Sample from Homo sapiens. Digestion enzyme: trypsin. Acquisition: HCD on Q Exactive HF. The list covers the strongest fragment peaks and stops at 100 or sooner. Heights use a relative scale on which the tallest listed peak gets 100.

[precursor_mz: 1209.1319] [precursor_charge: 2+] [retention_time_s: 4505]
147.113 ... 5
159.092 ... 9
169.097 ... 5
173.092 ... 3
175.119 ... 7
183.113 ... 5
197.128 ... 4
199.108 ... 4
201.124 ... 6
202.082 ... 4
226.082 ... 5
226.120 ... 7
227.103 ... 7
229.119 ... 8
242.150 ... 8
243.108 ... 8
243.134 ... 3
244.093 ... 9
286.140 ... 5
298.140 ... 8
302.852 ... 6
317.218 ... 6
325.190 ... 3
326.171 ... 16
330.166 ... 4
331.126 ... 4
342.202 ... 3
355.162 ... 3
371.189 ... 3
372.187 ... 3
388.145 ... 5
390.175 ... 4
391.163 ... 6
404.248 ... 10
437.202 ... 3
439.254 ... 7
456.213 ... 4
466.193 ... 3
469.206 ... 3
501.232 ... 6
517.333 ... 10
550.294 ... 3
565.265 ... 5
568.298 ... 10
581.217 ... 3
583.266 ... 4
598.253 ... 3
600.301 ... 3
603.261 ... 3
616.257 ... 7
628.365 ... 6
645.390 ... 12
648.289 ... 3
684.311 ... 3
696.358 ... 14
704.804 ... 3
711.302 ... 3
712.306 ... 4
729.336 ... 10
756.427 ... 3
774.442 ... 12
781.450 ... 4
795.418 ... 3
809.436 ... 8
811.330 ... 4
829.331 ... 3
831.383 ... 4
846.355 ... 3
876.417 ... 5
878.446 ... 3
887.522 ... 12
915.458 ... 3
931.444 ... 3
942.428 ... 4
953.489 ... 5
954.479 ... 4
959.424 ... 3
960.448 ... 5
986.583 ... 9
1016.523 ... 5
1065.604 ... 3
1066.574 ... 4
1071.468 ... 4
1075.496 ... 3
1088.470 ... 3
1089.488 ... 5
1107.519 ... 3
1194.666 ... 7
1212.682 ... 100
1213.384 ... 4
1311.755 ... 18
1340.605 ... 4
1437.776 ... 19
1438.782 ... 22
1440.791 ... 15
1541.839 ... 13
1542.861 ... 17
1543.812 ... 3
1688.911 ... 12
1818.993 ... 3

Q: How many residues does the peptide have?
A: A total of 22 residues.

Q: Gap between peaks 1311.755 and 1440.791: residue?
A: They sit 129.036 apart, and that matches glutamate (E) (residue mass 129.043).

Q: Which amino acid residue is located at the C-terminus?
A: K, that is, lysine.

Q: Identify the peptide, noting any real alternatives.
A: LDLGSNEFTEVPEVLEQLSGLK
Chance of being right: 0.99

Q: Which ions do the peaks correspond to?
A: 1212.68 = y11 | 1311.76 = y12 | 326.17 = internal-EVP | 1440.79 = y13 | 696.36 = internal-PEVLEQ | 1541.84 = y14 | 887.52 = y8 | 774.44 = y7 | 1688.91 = y15 | 645.39 = y6 | 517.33 = y5 | 404.25 = y4 | 568.30 = internal-PEVLE | 729.34 = b7 | 244.09 = internal-NE | 986.58 = y9 | 229.12 = b2 | 242.15 = internal-QL | 439.25 = internal-PEVL | 227.10 = internal-PE | 1194.67 = y11-H2O | 391.16 = internal-NEF | 201.12 = a2 | 628.37 = y6-NH3 | 317.22 = y3 | 286.14 = internal-DLG | 876.42 = b8 | 388.15 = internal-GSNE | 147.11 = y1 | 1089.49 = b10-NH3 | 226.08 = internal-NE-H2O | 197.13 = internal-VP | 331.13 = internal-SNE | 202.08 = internal-SN | 199.11 = internal-PE-CO | 583.27 = b6-NH3 | 330.17 = internal-TEV | 712.31 = b7-NH3 | 371.19 = internal-LEQ | 756.43 = y7-H2O | 1088.47 = b10-H2O | 600.30 = b6 | 372.19 = internal-LGSN | 342.20 = b3 | 243.13 = internal-LE